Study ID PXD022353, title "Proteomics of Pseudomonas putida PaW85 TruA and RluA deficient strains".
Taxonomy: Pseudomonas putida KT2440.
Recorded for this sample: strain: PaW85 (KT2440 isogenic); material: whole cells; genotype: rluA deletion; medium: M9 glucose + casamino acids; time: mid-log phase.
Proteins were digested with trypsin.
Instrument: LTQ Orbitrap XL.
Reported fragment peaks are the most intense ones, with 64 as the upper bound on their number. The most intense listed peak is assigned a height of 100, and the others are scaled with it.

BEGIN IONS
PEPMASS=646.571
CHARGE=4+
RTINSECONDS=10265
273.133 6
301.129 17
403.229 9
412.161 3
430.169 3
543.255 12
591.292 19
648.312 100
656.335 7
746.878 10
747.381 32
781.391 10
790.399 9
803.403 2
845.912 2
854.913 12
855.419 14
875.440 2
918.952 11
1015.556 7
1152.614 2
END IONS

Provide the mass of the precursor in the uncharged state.
Subtract 1.00728 from the m/z and multiply the result by 4: 2582.255 Da.

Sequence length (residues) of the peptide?
It has 22 residues.

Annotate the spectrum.
- 273.133: a2
- 301.129: b2
- 403.229: y3
- 412.161: b3-H2O
- 430.169: b3
- 543.255: b4
- 591.292: y5
- 648.312: y6
- 656.335: b5
- 746.878: b12^2+
- 747.381: y7
- 781.391: b13-H2O^2+
- 790.399: b13^2+
- 803.403: b6
- 845.912: b14-H2O^2+
- 854.913: b14^2+
- 855.419: b14^2+ iso1
- 875.440: y8
- 918.952: b15^2+
- 1015.556: b8
- 1152.614: b9

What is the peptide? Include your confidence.
HYEIIFLVHPDQSEQVGGMVER
Posterior probability: 99%
Other candidates: -

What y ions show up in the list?
y3, y5, y6, y7 and y8.

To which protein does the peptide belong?
Small ribosomal subunit protein bS6 (rpsF, Q88DE8), residues 3 to 24.